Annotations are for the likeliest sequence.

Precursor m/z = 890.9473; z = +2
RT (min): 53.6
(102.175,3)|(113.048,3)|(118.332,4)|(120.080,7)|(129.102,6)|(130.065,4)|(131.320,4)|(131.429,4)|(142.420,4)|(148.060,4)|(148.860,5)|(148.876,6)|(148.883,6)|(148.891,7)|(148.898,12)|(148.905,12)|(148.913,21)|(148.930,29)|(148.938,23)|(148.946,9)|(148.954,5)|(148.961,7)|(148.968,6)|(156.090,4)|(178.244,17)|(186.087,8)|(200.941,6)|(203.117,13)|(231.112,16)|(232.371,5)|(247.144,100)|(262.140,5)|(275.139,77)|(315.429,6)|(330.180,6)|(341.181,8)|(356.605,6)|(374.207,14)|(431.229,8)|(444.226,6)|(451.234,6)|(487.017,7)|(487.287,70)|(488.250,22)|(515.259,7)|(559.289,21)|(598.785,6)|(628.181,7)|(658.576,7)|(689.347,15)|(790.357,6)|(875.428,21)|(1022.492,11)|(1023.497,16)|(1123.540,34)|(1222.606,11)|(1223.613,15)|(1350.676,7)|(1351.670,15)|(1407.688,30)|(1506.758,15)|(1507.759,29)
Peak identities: 262.14 -> y2, 487.29 -> y4, 689.35 -> y6, 875.43 -> y7, 1022.49 -> y8, 1123.54 -> y9, 1222.61 -> y10, 1350.68 -> y12, 1407.69 -> y13, 1506.76 -> y14, 275.14 -> b2, 374.21 -> b3, 431.23 -> b4, 488.25 -> b5, 559.29 -> b6, 129.10 -> y1-H2O, 247.14 -> a2, 186.09 -> GGA internal, 341.18 -> DPK internal, 120.08 -> F immonium, 1223.61 -> y10 M+1
Call: [+26.0157]-TFVGGAVTFWSDPKDK
Probability correct: 85%
Mods: an acetaldehyde adduct on the N-terminus
Theoretical neutral mass: 1779.8832 Da
Precursor mass error: -1.8 ppm
Intensity explained: 58%
Bond coverage: 11 of 15
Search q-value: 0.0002
Neutral mass: 1779.880 Da

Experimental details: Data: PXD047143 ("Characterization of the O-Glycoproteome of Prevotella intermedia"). The sample derives from Prevotella intermedia ATCC 25611 = DSM 20706. Sample details: strain: ATCC 25611. Cleavage enzyme: trypsin. MS used: Orbitrap Fusion Lumos.